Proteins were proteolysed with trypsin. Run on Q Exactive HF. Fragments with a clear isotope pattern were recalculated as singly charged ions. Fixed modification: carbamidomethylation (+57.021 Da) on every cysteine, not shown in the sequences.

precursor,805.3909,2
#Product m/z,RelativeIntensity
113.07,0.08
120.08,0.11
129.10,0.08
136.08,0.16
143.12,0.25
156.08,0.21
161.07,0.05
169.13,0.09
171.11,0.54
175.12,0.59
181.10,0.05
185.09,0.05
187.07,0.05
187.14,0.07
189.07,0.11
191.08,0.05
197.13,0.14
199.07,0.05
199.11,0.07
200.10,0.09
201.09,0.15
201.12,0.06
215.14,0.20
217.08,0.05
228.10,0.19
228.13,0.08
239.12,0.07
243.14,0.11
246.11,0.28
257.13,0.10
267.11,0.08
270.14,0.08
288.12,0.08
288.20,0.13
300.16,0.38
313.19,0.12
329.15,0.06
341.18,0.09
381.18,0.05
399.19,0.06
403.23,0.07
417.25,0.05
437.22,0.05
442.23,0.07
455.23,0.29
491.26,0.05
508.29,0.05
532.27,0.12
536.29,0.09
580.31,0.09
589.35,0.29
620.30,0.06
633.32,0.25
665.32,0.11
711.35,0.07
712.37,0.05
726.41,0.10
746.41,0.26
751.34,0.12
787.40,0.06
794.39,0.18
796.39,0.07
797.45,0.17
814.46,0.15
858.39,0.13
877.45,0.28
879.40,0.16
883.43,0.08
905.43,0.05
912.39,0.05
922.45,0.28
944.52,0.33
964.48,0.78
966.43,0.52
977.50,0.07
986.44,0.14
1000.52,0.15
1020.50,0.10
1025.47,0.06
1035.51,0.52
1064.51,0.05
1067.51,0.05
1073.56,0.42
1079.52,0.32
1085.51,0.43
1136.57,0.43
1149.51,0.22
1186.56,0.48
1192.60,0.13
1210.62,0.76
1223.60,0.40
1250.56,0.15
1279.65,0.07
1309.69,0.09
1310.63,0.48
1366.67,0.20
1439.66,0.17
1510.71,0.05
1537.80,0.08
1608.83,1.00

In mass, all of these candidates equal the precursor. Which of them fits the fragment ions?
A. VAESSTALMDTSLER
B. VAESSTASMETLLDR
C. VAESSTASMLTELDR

Option: C; peptide: VAESSTASMLTELDR.

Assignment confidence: 99%
Peak assignments: 143.12 = a2+ | 171.11 = b2+ | 175.12 = y1+ | 288.12 = int AES | 300.16 = b3+ | 403.23 = y3+ | 532.27 = y4+ | 633.32 = y5+ | 746.41 = y6+ | 796.39 = precursor-H2O++ | 877.45 = y7+ | 964.48 = y8+ | 1035.51 = y9+ | 1136.57 = y10+ | 1223.60 = y11+ | 1310.63 = y12+ | 1439.66 = y13+ | 1510.71 = y14+